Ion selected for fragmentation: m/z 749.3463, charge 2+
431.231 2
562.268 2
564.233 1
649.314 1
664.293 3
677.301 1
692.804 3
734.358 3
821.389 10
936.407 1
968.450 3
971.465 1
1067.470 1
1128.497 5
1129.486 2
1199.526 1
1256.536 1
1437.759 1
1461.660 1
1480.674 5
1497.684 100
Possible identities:
#1 LGAGAC[Carbamidomethyl]FSTAMAANR (0.99)
PTMs: carbamidomethylation on C6 | Mass error: -5.6 ppm | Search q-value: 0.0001 | Protein: NADH dehydrogenase [ubiquinone] 1 alpha subcomplex subunit 11 (PDIGIT_LOCUS11948, A0A9W4ULF5) | Neutral mass: 1496.678 Da | Termini: one end was not made by the enzyme | Order not shown by the fragments: T9-A10, A12-R15
Peaks accounted for: parent 1497.68; y8 821.39; y10 1128.50; y9 968.45; y14 2+ 692.80; y7 734.36; y13 2+ 664.29; y5 562.27; y4 431.23; b10 936.41; b7 677.30; y12 1256.54; b11 1067.47; y11 1199.53

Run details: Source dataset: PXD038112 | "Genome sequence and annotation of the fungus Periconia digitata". Sample: Periconia digitata. Cleavage enzyme: trypsin. Acquisition was done on timsTOF Pro.